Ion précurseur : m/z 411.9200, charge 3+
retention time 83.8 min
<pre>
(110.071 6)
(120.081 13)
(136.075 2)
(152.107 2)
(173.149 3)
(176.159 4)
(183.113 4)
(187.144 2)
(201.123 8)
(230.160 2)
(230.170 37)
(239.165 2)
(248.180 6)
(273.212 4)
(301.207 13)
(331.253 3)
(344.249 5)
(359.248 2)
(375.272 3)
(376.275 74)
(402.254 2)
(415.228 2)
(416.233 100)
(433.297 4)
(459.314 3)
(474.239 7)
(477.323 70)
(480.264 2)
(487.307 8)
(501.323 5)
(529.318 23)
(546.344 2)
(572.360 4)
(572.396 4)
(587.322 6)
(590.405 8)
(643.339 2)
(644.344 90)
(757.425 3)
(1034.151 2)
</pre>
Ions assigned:
| m/z | ion |
|---|---|
| 376.28 | y1 +K(tmt) |
| 477.32 | y2 +T |
| 239.17 | y2++ |
| 590.41 | y3 +L |
| 301.21 | b1 +(tmt)-A |
| 416.23 | b2 +D |
| 529.32 | b3 +I |
| 644.34 | b4 +D |
| 757.43 | b5 +L |
| 359.25 | y1-NH3 |
| 459.31 | y2-H2O |
| 230.16 | y2-H2O++ |
| 572.40 | y3-H2O |
| 273.21 | a1 |
| 501.32 | a3 |
| 230.17 | whole tag |
Possible peptides:
- (tmt)-ADIDLTK(tmt) (confidence 50%)
- (tmt)-ADLDITK(tmt) (confidence 50%)
Mass alone cannot separate the I and L versions.

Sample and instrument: The sample analysed here came from Mus musculus. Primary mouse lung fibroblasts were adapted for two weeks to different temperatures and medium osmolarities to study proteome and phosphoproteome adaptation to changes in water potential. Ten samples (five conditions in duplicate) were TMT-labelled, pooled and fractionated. Experimental condition: material: primary lung fibroblasts; tmt channels: control, hypoosmotic, hyperosmotic, low temperature, high temperature (duplicates) mixed in one run. The proteins underwent trypsin digestion. Which instrument and fragmentation? Q Exactive and HCD.